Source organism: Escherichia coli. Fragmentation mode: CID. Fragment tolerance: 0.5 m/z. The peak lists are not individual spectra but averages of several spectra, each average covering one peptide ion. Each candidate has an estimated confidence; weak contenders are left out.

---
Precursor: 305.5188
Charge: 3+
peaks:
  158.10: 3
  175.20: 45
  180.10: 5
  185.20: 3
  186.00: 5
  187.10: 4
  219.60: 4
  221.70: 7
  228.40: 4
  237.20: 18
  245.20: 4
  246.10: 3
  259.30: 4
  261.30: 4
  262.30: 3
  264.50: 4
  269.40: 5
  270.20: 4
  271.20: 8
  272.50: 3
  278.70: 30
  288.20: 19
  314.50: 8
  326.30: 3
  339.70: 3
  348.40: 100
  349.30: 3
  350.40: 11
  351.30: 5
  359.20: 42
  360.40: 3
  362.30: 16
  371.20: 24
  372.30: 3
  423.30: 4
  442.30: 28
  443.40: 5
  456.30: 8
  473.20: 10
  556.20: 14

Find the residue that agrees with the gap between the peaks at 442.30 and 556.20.
The difference is 113.90, which corresponds to asparagine (N), residue mass 114.04.

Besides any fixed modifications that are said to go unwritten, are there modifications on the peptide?
Modifications to report: none.

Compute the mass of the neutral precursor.
913.535 Da [(m/z − 1.00728) × 3].

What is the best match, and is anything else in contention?
KELANAIR
ID confidence: 99%
Alternatives: none

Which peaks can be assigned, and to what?
y(1) 175.20
y(3) 359.20
b(5) 2+ 278.70
b(4) 442.30
b(3) 371.20
y(2) 288.20
y(4) 2+ 237.20
b(5) 556.20
y(4) 473.20
b(4) 13C 443.40
y(3) 13C 360.40
b(3) 13C 372.30